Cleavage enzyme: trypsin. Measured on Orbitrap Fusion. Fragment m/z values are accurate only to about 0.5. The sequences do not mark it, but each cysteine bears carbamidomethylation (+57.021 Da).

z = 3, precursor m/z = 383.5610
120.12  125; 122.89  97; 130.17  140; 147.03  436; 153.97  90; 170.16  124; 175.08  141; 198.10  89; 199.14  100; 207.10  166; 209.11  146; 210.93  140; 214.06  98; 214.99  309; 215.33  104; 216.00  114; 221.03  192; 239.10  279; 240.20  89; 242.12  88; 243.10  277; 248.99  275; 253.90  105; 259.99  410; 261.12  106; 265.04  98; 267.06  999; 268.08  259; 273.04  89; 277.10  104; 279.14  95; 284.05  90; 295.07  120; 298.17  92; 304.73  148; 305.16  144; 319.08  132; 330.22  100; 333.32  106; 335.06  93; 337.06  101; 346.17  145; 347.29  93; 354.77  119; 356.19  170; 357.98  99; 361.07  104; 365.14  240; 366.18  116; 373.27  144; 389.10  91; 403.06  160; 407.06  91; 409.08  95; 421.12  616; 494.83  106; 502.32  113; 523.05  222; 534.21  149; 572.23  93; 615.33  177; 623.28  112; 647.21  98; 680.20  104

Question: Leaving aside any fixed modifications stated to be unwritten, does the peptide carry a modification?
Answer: No, none to report.

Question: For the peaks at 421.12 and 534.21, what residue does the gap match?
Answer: Observed difference: 113.09. Matching residue: leucine or isoleucine (L/I). Residue mass: 113.08.

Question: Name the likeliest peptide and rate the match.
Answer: HEPGILELLK (prob. 99%)

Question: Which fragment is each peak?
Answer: 147.03 (y1); 239.10 (a2); 242.12 (y2-H2O); 259.99 (y2); 267.06 (b2); 373.27 (y3); 421.12 (b4); 502.32 (y4); 534.21 (b5); 615.33 (y5); 647.21 (b6)

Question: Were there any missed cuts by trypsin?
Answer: There are none.

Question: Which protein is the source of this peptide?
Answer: Putative signal transduction protein with Nacht domain (Tery_3571, Q10YL9), residues 787 to 796 (other genes whose proteins hold it: 3).